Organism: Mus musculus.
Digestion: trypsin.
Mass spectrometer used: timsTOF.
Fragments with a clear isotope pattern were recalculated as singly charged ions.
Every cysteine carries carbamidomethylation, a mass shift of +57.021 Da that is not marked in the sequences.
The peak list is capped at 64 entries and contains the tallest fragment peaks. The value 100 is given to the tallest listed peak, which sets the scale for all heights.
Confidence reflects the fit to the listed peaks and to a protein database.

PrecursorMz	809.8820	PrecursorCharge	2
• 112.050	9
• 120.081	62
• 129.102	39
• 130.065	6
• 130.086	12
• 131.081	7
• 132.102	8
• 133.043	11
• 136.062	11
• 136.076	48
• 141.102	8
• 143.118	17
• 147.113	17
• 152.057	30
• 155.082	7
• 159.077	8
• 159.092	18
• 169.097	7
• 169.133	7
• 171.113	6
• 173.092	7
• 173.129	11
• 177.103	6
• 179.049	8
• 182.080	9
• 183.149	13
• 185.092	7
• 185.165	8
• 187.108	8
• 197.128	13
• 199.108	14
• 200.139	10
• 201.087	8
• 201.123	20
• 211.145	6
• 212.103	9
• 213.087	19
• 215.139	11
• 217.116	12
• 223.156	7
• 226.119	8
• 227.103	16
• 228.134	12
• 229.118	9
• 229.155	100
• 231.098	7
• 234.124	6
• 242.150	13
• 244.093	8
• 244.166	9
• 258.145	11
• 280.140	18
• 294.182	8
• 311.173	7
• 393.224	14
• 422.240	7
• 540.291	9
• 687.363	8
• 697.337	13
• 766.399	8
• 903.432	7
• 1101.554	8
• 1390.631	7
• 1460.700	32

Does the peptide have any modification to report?
The answer is no.

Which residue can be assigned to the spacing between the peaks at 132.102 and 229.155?
The step is 97.053; proline (P) has residue mass 97.053 and matches it.

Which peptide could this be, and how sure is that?
AAHIFFTDTCPEPL 0.99

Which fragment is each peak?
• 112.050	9 unknown
• 120.081	62 imm. F
• 129.102	39 unknown
• 130.065	6 unknown
• 130.086	12 unknown
• 131.081	7 unknown
• 132.102	8 y1
• 133.043	11 imm. C(cam)
• 136.062	11 unknown
• 136.076	48 unknown
• 141.102	8 unknown
• 143.118	17 unknown
• 147.113	17 unknown
• 152.057	30 unknown
• 155.082	7 unknown
• 159.077	8 unknown
• 159.092	18 unknown
• 169.097	7 unknown
• 169.133	7 unknown
• 171.113	6 unknown
• 173.092	7 unknown
• 173.129	11 unknown
• 177.103	6 unknown
• 179.049	8 unknown
• 182.080	9 unknown
• 183.149	13 unknown
• 185.092	7 unknown
• 185.165	8 unknown
• 187.108	8 unknown
• 197.128	13 unknown
• 199.108	14 unknown
• 200.139	10 unknown
• 201.087	8 unknown
• 201.123	20 unknown
• 211.145	6 y2-H2O
• 212.103	9 unknown
• 213.087	19 unknown
• 215.139	11 unknown
• 217.116	12 unknown
• 223.156	7 unknown
• 226.119	8 unknown
• 227.103	16 unknown
• 228.134	12 unknown
• 229.118	9 unknown
• 229.155	100 y2
• 231.098	7 unknown
• 234.124	6 unknown
• 242.150	13 unknown
• 244.093	8 unknown
• 244.166	9 unknown
• 258.145	11 unknown
• 280.140	18 b3
• 294.182	8 unknown
• 311.173	7 unknown
• 393.224	14 b4
• 422.240	7 unknown
• 540.291	9 b5
• 687.363	8 b6
• 697.337	13 unknown
• 766.399	8 unknown
• 903.432	7 b8
• 1101.554	8 unknown
• 1390.631	7 unknown
• 1460.700	32 unknown

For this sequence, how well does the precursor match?
The deviation from the calculated m/z of 809.8821 is -0.2 ppm.

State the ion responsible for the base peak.
m/z 229.155, ion y2, the last 2 residues (PL), charge 1+.

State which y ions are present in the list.
y1 and y2.

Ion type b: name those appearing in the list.
b3, b4, b5, b6 and b8.